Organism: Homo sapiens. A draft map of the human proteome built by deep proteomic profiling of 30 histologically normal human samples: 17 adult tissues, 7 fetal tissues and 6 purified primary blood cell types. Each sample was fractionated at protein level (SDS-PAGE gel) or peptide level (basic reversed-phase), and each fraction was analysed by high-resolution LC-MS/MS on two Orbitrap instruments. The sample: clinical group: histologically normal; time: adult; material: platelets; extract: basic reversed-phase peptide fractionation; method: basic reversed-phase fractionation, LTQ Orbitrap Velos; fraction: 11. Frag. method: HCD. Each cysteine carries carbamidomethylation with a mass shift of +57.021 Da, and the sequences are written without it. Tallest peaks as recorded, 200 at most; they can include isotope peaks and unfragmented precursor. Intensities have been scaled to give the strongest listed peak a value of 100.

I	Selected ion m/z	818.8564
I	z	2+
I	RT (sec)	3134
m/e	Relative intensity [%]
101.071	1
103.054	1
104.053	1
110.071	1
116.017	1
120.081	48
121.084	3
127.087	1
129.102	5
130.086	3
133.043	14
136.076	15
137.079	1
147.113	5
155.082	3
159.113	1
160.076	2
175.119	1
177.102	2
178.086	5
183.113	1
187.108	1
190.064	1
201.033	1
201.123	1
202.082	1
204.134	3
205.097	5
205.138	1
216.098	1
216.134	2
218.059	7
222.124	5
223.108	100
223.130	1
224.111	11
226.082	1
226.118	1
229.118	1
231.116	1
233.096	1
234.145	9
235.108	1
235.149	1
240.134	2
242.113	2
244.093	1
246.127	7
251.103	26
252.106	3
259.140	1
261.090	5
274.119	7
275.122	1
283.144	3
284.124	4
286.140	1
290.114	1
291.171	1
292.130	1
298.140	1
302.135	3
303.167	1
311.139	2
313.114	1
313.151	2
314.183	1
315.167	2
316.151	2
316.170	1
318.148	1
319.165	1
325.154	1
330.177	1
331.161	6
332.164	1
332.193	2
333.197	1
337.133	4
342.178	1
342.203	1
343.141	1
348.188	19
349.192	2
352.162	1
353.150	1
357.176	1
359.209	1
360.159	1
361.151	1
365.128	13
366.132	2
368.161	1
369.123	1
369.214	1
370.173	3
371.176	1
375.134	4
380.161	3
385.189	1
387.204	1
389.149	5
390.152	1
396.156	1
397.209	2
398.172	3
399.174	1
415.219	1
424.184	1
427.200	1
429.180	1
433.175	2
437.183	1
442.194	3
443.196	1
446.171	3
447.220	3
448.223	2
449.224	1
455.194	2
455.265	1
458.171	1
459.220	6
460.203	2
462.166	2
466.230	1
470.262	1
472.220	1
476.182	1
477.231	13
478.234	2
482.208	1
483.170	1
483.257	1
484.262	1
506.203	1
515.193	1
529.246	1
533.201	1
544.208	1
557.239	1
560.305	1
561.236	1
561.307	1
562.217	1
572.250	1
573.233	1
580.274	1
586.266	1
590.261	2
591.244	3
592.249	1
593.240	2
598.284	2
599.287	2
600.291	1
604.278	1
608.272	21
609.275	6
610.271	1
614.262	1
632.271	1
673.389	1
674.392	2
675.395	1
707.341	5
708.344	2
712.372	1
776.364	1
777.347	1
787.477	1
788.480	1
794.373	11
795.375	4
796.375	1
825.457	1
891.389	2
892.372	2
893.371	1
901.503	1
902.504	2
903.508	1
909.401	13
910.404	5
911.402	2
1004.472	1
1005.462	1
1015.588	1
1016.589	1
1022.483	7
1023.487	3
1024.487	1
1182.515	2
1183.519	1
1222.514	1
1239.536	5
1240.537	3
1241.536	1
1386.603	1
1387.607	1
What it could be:
1. SYFGCLDSVMENSK | 99%
Modifications: only the fixed ones; Explained intensity: 78%; Bonds covered: 12 of 13; Protein match: Talin-1 (TLN1, Q9Y490); Protein positions: 1388-1401; Neutral mass: 1635.698 Da
What each peak is:
y1	147.113
y2	234.145
y3	348.188
y4	477.231
y5	608.272
y6	707.341
y7	794.373
y8	909.401
y9	1022.483
y10	1182.515
y11	1239.536
y12	1386.603
b2	251.103
b3	398.172
b4	455.194
y1-H2O	129.102
y1-NH3	130.086
y2-H2O	216.134
y3-H2O	330.177
y3-NH3	331.161
y4-H2O	459.220
y4-NH3	460.203
y5-H2O	590.261
y5-NH3	591.244
y7-H2O	776.364
y7-NH3	777.347
y8-H2O	891.389
y8-NH3	892.372
y9-H2O	1004.472
y9-NH3	1005.462
y11-NH3	1222.514
b2-H2O	233.096
b3-H2O	380.161
b4-H2O	437.183
a2	223.108
a3	370.173
a4	427.200
internal SV-CO	159.113
internal FG-CO	177.102
internal SV	187.108
internal GC-CO	190.064
internal LD-CO	201.123
internal NS	202.082
internal FG	205.097
internal EN-CO	216.098
internal GC	218.059
internal EN-H2O	226.082
internal LD	229.118
internal VM	231.116
internal EN	244.093
internal ME	261.090
internal YF-CO	283.144
internal DSV-H2O	284.124
internal LDS-H2O	298.140
internal DSV	302.135
internal YF	311.139
internal LDS	316.151
internal SVM	318.148
internal VME	360.159
internal FGC	365.128
internal YFG	368.161
internal MEN	375.134
internal CLD	389.149
internal LDSV	415.219
internal DSVM	433.175
internal GCLD	446.171
internal MENS	462.166
internal CLDS	476.182
immonium M	104.053
immonium F	120.081
immonium C(cam)	133.043
immonium Y	136.076
immonium F M+1	121.084
immonium Y M+1	137.079
a2 M+1	224.111
y2 M+1	235.149
b2 M+1	252.106
y3-NH3 M+1	332.164
y3 M+1	349.192
internal FGC M+1	366.132
a3 M+1	371.176
internal CLD M+1	390.152
b3 M+1	399.174
y4 M+1	478.234
y5-NH3 M+1	592.249
y5 M+1	609.275
y6 M+1	708.344
y7 M+1	795.375
y7 M+2	796.375
y8-NH3 M+1	893.371
y8 M+1	910.404
y8 M+2	911.402
y9 M+1	1023.487
y9 M+2	1024.487
y10 M+1	1183.519
y11 M+1	1240.537
y11 M+2	1241.536
y12 M+1	1387.607